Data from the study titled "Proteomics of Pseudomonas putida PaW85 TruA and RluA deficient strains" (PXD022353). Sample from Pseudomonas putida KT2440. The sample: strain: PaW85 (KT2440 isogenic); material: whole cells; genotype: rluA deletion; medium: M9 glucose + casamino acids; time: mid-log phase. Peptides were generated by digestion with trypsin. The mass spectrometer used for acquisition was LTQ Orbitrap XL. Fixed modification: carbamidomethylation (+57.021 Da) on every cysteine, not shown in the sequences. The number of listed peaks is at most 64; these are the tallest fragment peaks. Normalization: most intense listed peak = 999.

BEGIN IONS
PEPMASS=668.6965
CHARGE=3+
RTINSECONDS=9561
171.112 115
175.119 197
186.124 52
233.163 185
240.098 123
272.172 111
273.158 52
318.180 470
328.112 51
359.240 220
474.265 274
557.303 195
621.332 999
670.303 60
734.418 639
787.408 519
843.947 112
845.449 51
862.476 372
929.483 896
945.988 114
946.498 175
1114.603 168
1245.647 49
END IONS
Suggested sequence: IGFIGTGIMGKPMAQNLQK - toss-up, 45%; IGFLGTGIMGKPMAQNLQK - toss-up, 45%
I/L variants: identical fragment masses.
Precursor neutral mass: 2003.068 Da
Peak annotations for the leading candidate: 171.11 b2+, 318.18 b3+, 787.41 y15++, 843.95 y16++, 929.48 y8+, 945.99 y18++, 1114.60 y10+, 1245.65 y11+